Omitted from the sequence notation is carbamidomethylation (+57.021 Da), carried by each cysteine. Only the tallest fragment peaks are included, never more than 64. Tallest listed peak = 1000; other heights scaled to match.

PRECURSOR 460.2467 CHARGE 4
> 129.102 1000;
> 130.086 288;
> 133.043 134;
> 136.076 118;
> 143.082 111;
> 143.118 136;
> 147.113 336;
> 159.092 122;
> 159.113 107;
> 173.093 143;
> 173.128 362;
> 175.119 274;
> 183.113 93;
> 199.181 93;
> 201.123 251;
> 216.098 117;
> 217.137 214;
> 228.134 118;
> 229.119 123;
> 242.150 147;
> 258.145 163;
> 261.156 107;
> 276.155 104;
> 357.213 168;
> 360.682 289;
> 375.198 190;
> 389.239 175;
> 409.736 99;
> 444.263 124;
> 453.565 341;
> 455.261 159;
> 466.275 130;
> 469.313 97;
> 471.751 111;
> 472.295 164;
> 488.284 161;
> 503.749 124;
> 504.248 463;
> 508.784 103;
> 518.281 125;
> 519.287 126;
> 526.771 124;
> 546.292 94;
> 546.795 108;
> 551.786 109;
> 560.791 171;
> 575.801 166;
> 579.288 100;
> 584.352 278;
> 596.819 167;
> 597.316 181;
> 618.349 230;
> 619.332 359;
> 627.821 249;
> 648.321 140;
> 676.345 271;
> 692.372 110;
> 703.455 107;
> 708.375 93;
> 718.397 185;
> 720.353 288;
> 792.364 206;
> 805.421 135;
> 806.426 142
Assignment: GGIKIDPSQHSVTELEK, probability 99%
Cleavages seen: 12 of 16 | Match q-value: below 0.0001 | Protein: Glutamate dehydrogenase (NEMVEDRAFT_v1g243194, A7S6F3) | Protein positions: 167-183 | Taxon: Nematostella vectensis | Stretches of unproven order: G1-I3, K4-I5, S8-Q9
Peak identities:
> 129.102 1000 y1-H2O;
> 130.086 288 y1-NH3;
> 133.043 134 ?;
> 136.076 118 ?;
> 143.082 111 ?;
> 143.118 136 ?;
> 147.113 336 y1;
> 159.092 122 ?;
> 159.113 107 ?;
> 173.093 143 ?;
> 173.128 362 ?;
> 175.119 274 ?;
> 183.113 93 ?;
> 199.181 93 ?;
> 201.123 251 ?;
> 216.098 117 ?;
> 217.137 214 ?;
> 228.134 118 b3;
> 229.119 123 ?;
> 242.150 147 ?;
> 258.145 163 y2-H2O;
> 261.156 107 ?;
> 276.155 104 y2;
> 357.213 168 KID internal;
> 360.682 289 ?;
> 375.198 190 ?;
> 389.239 175 y3;
> 409.736 99 ?;
> 444.263 124 ?;
> 453.565 341 ?;
> 455.261 159 ?;
> 466.275 130 ?;
> 469.313 97 b5;
> 471.751 111 y8++;
> 472.295 164 ?;
> 488.284 161 ?;
> 503.749 124 ?;
> 504.248 463 ?;
> 508.784 103 ?;
> 518.281 125 y4;
> 519.287 126 ?;
> 526.771 124 y9-H2O++;
> 546.292 94 ?;
> 546.795 108 ?;
> 551.786 109 b11-H2O++;
> 560.791 171 b11++;
> 575.801 166 ?;
> 579.288 100 y10++;
> 584.352 278 ?;
> 596.819 167 ?;
> 597.316 181 ?;
> 618.349 230 ?;
> 619.332 359 y5;
> 627.821 249 y11++;
> 648.321 140 ?;
> 676.345 271 ?;
> 692.372 110 ?;
> 703.455 107 ?;
> 708.375 93 ?;
> 718.397 185 y6;
> 720.353 288 ?;
> 792.364 206 ?;
> 805.421 135 y7;
> 806.426 142 ?

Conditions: The biological material was derived from Nematostella vectensis. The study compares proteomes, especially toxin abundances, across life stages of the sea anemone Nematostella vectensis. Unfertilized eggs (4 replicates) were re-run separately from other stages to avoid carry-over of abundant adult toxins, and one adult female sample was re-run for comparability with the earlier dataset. Enzymatic digestion was performed using trypsin. Fragmentation by HCD; spectra measured on Q Exactive.